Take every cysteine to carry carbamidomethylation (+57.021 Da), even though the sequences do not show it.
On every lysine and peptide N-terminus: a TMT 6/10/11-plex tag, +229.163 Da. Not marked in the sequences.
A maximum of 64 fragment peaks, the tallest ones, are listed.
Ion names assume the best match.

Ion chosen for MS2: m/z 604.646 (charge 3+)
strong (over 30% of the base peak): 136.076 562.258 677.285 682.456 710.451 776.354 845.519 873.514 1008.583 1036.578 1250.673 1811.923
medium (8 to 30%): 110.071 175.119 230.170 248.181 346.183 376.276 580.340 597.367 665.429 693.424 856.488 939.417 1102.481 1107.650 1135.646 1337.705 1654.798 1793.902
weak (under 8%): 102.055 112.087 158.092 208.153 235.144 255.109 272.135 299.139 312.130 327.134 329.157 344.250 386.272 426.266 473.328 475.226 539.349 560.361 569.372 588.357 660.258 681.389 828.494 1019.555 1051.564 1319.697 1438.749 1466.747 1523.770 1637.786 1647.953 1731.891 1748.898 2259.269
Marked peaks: 1811.923 = precursor, 136.076 = immonium Y, 1250.673 = b9, 562.258 = y5, 873.514 = b6, 845.519 = a6, 677.285 = y6, 682.456 = a5, 1036.578 = b7, 1008.583 = a7, 776.354 = y7, 710.451 = b5, 693.424 = b5-NH3, 346.183 = y3, 939.417 = y8, 580.340 = b4-NH3, 175.119 = y1, 230.170 = intact tag, 597.367 = b4, 856.488 = b6-NH3, 1135.646 = b8, 1102.481 = y9, 1337.705 = b10, 1107.650 = a8, 1319.697 = b10-H2O, 158.092 = y1-NH3, 329.157 = y3-NH3, 299.139 = internal-YY-CO, 426.266 = b2-NH3, 1466.747 = b11, 272.135 = y2-NH3, 1523.770 = b12, 475.226 = y4, 1438.749 = a11, 112.087 = immonium R-NH3, 386.272 = b1, 569.372 = a4, 660.258 = y6-NH3, 102.055 = immonium E, 1019.555 = b7-NH3, 327.134 = internal-YY
Peptide candidates:
1. RGPGLYYVDSEGNR | 0.99
Elemental formula: C76[13C]4H123N22[15N]O25; Calculated mass: 1810.9165 Da; Share of listed intensity explained: 85%; Bond coverage: 11 of 13; Protein: Proteasome subunit beta type-5 (PSMB5, P28074); Location: 166-179

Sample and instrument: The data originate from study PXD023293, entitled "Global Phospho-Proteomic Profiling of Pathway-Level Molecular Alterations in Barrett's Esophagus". Biological source: Homo sapiens. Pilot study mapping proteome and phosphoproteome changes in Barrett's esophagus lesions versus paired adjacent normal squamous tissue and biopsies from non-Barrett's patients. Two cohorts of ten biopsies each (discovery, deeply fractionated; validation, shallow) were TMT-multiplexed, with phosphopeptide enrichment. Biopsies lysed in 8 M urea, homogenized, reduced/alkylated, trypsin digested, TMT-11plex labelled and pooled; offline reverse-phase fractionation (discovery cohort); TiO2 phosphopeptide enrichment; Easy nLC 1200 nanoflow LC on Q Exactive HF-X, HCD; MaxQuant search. Experimental condition: material: esophageal biopsy; multiplexed: Barrett's esophagus, paired adjacent normal and non-Barrett's control biopsies. Enzyme used for proteolysis: trypsin. Mass spectrometer used: Q Exactive HF-X. These are deconvoluted peaks, so an ion of higher charge, the precursor included, can appear at its 1+ m/z.